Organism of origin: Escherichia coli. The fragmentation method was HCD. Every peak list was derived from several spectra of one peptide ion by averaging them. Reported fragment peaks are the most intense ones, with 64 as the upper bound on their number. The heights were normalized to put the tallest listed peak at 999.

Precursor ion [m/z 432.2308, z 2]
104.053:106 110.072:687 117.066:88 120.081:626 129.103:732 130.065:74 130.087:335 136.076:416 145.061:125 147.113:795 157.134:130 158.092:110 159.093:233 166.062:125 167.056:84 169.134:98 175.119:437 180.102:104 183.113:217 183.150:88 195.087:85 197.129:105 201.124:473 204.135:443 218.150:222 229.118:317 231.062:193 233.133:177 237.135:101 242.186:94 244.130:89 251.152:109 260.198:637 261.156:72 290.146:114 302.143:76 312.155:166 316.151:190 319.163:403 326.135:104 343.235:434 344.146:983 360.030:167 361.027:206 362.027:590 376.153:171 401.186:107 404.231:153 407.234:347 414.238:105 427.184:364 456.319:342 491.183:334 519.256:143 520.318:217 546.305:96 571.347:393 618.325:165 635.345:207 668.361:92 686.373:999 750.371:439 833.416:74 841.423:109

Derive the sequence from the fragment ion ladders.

Precursor m/z = 432.2308, charge = 2+, neutral mass = 862.447 Da.

y series, C-terminal residue first, counted from water plus a proton (19.018):
y1 147.113: +128.095 = K
y2 260.198: +113.085 = L/I
y3 407.234: +147.036 = M(+15.99)
y4 520.318: +113.084 = L/I
y5 635.345: +115.027 = D
y6 750.371: +115.026 = D
Between the last y ion and the whole peptide (MH+): 113.08 = L/I

Start at 1.007 (a proton) and follow the b series from the N-terminus:
b2 229.118: +228.111 = a gap that could be D + L/I, or E + V, or M + P
b3 344.146: +115.028 = D

Calculated mass 862.447 Da; matched peptide IDDLM[Oxidation]LK. Caveat: nothing in these steps tells L from I.

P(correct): 99%
Annotation: immonium M at 104.053, y1-H2O at 129.103, y1-NH3 at 130.087, y1 at 147.113, a2 at 201.124, b2 at 229.118, y2-H2O at 242.186, y2 at 260.198, a3 at 316.151, b3-H2O at 326.135, y3-CH4SO at 343.235, b3 at 344.146, internal-DLM[Oxidation] at 376.153, y3 at 407.234, y4-CH4SO at 456.319, internal-DDLM[Oxidation] at 491.183, y4 at 520.318, y5-CH4SO at 571.347, y5 at 635.345, y6-CH4SO at 686.373, y6 at 750.371